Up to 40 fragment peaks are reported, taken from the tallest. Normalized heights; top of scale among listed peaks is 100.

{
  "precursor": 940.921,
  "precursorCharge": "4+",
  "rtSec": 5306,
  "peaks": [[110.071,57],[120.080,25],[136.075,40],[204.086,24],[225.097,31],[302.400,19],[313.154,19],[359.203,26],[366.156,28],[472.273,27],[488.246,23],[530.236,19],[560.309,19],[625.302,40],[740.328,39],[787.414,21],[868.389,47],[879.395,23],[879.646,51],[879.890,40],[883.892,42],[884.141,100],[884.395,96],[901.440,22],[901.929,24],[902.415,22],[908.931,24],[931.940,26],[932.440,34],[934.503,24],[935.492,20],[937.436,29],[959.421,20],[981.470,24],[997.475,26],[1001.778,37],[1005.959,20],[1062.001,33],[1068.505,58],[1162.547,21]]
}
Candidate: MPHSASFPDVDTTSNYHAQDYGSALSLQDHESPR (prob. 90%)
Modifications: none | Formula: C160H234N46O58S | Backbone bonds with an ion: 13 of 33 | Source protein: Sorbin and SH3 domain-containing protein 2 (Sorbs2, Q3UTJ2) | Residues: 887-920 | Organism: Mus musculus | Measured neutral mass: 3759.655 Da | Order taken from the database: M1-P2, S4-F7, P8-Y16, Q19-L25, S32-R34
Annotated peaks: H immonium = 110.07 | F immonium = 120.08 | Y immonium = 136.08 | internal HS = 225.10 | y5++ = 313.15 | y3+ = 359.20 | b3+ = 366.16 | y4+ = 488.25 | y5+ = 625.30 | y6+ = 740.33 | y7+ = 868.39 | y32++++ = 883.89 | y32++++ iso1 = 884.14 | y32++++ iso2 = 884.40 | y16++ = 901.93 | y17++ = 937.44 | y8+ = 981.47 | y27+++ = 1001.78 | y18++ = 1005.96 | y9+ = 1068.51

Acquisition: Species listed for the study: Mus musculus and Rattus norvegicus. The sample: material: brain membrane fraction; treatment: none (input membranes); method: Q Exactive HF-X, HCD top25. The enzyme used for digestion was trypsin. Spectra were acquired by HCD fragmentation.